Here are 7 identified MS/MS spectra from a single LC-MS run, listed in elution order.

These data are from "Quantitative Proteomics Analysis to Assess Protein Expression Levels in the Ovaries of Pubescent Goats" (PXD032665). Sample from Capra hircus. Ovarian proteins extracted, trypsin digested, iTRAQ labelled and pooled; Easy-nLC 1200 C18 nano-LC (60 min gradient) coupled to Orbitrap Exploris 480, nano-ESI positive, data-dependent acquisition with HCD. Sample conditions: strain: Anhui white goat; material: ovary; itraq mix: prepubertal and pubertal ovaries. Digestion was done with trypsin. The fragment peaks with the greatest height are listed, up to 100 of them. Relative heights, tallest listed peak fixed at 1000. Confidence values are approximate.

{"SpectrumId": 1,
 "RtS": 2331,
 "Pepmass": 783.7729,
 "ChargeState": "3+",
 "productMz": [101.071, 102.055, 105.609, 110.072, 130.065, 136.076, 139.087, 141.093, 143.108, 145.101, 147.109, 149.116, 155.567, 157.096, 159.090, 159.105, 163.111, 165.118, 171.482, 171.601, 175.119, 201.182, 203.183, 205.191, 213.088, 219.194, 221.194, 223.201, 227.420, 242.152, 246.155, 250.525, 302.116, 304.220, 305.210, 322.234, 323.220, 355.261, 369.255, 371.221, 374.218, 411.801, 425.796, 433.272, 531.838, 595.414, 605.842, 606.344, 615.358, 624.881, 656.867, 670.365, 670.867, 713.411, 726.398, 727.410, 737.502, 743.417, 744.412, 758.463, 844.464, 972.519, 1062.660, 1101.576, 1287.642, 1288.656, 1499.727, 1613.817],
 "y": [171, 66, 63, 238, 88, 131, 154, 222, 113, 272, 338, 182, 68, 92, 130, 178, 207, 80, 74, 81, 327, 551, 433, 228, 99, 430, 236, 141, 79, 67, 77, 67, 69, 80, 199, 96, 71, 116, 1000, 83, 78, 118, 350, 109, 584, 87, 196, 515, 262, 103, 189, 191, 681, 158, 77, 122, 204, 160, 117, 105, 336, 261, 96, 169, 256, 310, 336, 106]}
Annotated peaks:
101.071	Q immonium
102.055	E immonium
159.090	W immonium
175.119	y1
242.152	int. GAL
246.155	y2
305.210	whole tag
369.255	b1(2+)
374.218	y3
425.796	b2(2+)
531.838	b4(2+)
615.358	y6
624.881	b5(2+)
726.398	y7-NH3
737.502	b1
743.417	y7
844.464	y8
972.519	y9
1062.660	b4
1101.576	y10
1287.642	y11
1288.656	y11+i
1499.727	y13
Best hit: [+304.2054]-K[+304.2054]LPDWEQTQGALQAR
Posterior probability: 99%
Close rivals: nothing close

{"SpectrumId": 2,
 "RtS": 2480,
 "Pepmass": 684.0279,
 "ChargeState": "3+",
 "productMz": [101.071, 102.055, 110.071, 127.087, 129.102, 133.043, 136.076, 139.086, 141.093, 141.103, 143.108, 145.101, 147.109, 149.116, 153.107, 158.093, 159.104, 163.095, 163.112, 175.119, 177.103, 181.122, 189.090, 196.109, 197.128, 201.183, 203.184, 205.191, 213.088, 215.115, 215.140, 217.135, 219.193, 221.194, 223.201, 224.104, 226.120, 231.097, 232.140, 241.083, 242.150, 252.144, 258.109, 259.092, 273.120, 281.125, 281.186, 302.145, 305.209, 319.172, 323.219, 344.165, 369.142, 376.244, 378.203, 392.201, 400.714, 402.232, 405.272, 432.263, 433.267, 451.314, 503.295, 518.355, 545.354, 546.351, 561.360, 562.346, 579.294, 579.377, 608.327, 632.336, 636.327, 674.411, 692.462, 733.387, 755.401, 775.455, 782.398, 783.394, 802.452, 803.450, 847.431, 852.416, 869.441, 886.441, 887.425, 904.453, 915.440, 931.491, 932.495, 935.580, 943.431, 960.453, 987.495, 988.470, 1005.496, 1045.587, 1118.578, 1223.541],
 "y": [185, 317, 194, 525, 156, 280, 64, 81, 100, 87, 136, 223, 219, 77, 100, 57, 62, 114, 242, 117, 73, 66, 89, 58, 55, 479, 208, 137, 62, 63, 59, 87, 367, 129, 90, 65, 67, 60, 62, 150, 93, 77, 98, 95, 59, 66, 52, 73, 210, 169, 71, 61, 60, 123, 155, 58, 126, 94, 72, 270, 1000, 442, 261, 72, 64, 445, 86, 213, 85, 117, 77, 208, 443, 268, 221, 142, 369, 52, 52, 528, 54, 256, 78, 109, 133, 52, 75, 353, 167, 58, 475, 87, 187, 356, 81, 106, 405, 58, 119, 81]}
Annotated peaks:
101.071	Q immonium
102.055	E immonium
158.093	y1-NH3
175.119	y1
215.115	y2-NH3
232.140	y2
273.120	int. TGN
302.145	y3-NH3
319.172	y3
405.272	a1
432.263	y4
433.267	b1
503.295	y5
518.355	a2
546.351	b2
632.336	y6
674.411	b3
733.387	y7
803.450	b4
847.431	y8
886.441	y9-H2O
887.425	y9-NH3
904.453	y9
932.495	b5
987.495	y10-H2O
988.470	y10-NH3
1005.496	y10
1045.587	b6
1118.578	y11
Best hit: [+304.2054]-QIQEEITGNTEALSGR
Posterior probability: 99%
Close rivals: nothing close

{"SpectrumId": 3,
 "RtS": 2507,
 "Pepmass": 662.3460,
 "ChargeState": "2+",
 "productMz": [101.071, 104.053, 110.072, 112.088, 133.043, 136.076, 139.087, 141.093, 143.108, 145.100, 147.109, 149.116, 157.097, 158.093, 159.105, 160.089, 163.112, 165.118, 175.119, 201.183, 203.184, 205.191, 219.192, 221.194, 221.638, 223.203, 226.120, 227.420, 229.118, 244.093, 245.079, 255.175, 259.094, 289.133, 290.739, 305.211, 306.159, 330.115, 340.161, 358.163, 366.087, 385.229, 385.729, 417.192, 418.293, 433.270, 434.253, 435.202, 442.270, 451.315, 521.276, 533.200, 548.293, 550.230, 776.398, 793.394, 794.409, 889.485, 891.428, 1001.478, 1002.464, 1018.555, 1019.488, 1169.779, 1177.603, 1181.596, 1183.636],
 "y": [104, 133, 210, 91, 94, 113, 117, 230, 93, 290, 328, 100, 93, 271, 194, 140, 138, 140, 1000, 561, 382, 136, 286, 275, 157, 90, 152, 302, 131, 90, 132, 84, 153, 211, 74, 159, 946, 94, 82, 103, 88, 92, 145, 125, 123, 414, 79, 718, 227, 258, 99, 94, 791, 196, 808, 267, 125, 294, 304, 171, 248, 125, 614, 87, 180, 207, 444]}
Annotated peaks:
101.071	Q immonium
104.053	M immonium
112.088	R-NH3 immonium
158.093	y1-NH3
175.119	y1
229.118	int. DI
245.079	int. DE
289.133	y2-NH3
305.211	whole tag
306.159	y2
358.163	int. LDE
417.192	y3-H2O
433.270	b1
435.202	y3
533.200	y4-NH3
548.293	b2
550.230	y4
776.398	y6
889.485	b5
891.428	y7
Best hit: [+304.2054]-QDILDEMR
Posterior probability: 99%
Close rivals: nothing close

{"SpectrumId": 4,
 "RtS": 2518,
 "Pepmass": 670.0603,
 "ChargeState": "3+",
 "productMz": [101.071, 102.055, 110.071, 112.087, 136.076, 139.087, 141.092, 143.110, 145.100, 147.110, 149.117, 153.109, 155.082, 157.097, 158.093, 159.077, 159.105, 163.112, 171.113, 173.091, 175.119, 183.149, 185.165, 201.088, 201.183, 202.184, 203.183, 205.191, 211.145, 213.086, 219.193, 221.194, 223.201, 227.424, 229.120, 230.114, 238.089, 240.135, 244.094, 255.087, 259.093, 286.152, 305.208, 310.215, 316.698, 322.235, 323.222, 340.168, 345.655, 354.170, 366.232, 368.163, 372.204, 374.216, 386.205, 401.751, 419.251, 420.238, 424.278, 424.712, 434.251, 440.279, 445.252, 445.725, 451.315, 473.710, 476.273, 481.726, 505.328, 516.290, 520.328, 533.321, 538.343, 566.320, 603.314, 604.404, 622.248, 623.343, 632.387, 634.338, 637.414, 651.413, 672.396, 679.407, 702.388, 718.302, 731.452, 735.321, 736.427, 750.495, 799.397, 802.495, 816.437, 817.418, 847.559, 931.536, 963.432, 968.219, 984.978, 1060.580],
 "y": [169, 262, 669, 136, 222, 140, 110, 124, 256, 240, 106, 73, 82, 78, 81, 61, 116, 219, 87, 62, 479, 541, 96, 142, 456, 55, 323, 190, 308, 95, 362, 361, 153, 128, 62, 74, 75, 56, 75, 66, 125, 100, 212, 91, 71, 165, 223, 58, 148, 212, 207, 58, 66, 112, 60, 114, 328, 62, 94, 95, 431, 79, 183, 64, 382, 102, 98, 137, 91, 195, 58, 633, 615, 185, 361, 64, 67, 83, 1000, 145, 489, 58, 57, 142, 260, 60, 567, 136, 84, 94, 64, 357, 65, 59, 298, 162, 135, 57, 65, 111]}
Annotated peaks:
102.055	E immonium
305.208	whole tag
424.278	y5(2+)
434.251	b1
451.315	y1
505.328	a2
520.328	y2-H2O
533.321	b2
538.343	y2
604.404	a3
632.387	b3
637.414	y3
731.452	b4
750.495	y4
802.495	b5
847.559	y5
931.536	b6
1060.580	b7
Best hit: [+304.2054]-EVVVAEETPIVSK[+304.2054]
Posterior probability: 99%
Close rivals: nothing close

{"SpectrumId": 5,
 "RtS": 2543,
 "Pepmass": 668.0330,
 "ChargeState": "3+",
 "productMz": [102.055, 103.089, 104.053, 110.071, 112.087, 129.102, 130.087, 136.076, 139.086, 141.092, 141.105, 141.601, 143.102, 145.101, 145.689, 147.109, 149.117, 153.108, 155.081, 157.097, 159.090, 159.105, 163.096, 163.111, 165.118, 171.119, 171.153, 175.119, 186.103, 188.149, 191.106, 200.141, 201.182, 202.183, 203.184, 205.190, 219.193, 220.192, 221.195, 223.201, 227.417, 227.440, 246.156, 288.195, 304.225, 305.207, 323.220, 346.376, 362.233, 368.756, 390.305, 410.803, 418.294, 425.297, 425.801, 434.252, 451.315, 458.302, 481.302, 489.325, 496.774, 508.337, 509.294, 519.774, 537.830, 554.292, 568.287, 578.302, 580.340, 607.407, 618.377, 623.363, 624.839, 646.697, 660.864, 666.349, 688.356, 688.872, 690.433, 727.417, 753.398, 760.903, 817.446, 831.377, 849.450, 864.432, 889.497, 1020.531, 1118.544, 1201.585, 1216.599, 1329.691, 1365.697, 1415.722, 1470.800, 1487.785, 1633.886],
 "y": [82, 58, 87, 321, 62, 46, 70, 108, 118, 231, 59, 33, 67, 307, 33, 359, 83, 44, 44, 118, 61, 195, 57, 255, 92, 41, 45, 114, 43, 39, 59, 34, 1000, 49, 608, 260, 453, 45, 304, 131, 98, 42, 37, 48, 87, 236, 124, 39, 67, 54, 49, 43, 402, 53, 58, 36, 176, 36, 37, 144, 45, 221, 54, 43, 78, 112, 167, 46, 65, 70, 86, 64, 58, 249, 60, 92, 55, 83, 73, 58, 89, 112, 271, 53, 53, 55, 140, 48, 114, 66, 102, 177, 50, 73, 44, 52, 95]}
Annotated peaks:
102.055	E immonium
104.053	M immonium
112.087	R-NH3 immonium
246.156	y2-NH3(2+)
390.305	a1
418.294	b1
451.315	y1
489.325	b2
508.337	y2
568.287	b7(2+)
607.407	y3
618.377	b3
624.839	b8(2+)
646.697	prec-CH4SO(3+)
864.432	b5
1020.531	b6
1118.544	b7-NH3
Best hit: [+304.2054]-LAEMDRDLM[+15.9949]VGK[+304.2054]
Posterior probability: 90%
Close rivals: nothing close

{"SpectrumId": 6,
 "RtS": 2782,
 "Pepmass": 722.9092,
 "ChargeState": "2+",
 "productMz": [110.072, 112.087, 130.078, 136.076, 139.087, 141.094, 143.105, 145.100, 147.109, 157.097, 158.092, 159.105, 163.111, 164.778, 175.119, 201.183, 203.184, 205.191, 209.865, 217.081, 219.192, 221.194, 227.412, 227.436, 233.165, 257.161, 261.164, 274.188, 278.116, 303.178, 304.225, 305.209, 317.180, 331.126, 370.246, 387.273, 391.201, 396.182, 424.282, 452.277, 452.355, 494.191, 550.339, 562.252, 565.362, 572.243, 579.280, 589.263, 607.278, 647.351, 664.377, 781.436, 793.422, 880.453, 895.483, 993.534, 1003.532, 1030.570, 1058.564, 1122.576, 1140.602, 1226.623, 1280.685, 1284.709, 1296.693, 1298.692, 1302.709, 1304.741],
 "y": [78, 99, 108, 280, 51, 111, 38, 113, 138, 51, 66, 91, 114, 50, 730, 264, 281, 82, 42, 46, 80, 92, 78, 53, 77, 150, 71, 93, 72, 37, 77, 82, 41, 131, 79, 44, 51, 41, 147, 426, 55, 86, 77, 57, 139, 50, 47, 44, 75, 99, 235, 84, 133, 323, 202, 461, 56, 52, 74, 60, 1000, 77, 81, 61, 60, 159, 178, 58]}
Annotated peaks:
112.087	R-NH3 immonium
136.076	Y immonium
158.092	y1-NH3
175.119	y1
217.081	int. SE
257.161	y2-NH3
274.188	y2
278.116	int. NY
331.126	int. SEN
370.246	y3-NH3
387.273	y3
391.201	int. NYL
424.282	a1
452.277	b1
494.191	int. SENY
550.339	y4
565.362	b2
647.351	y5-NH3
664.377	y5
781.436	b4
793.422	y6
880.453	y7
895.483	b5
993.534	y8
1058.564	b6
Best hit: [+304.2054]-FISENYLVR
Posterior probability: 99%
Close rivals: nothing close

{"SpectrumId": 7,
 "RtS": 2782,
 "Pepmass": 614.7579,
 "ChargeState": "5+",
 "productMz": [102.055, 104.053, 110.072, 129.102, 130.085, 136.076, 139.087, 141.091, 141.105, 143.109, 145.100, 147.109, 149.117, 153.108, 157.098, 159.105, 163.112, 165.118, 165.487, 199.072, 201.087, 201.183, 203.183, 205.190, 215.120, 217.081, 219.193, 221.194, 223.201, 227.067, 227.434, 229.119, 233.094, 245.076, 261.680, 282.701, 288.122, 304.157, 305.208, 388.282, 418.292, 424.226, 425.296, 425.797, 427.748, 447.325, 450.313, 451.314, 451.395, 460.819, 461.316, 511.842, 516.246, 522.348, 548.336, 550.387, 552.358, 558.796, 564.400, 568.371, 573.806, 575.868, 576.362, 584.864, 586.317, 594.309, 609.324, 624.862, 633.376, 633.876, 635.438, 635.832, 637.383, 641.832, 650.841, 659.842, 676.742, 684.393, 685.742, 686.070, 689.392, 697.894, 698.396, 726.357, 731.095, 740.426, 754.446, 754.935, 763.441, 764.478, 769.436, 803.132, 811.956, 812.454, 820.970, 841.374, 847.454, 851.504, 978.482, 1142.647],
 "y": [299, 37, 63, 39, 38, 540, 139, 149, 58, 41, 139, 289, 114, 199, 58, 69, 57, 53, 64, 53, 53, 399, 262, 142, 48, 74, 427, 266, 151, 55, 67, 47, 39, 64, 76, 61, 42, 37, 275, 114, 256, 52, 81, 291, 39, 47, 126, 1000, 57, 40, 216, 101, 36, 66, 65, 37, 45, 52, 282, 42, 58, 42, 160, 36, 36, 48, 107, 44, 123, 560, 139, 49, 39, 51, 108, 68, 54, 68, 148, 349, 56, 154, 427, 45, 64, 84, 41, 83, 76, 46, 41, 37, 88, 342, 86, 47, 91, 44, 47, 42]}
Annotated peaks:
102.055	E immonium
136.076	Y immonium
199.072	int. SE-H2O
201.087	int. EA
217.081	int. SE
227.067	int. ED-H2O
229.119	int. LD
245.076	int. ED
282.701	y2(2+)
305.208	whole tag
418.292	b1
425.797	b2(2+)
451.314	y1
461.316	b3(2+)
511.842	b4(2+)
564.400	y2
576.362	b5(2+)
624.862	b6-H2O(2+)
633.876	b6(2+)
635.438	y3
686.070	b10(3+)
689.392	b7-H2O(2+)
698.396	b7(2+)
740.426	b11(3+)
754.935	b8(2+)
764.478	y4
769.436	b12(3+)
812.454	b9(2+)
851.504	y5
Best hit: [+304.2054]-LK[+304.2054]ATEDELDK[+304.2054]YSEALK[+304.2054]
Posterior probability: 99%
Close rivals: nothing close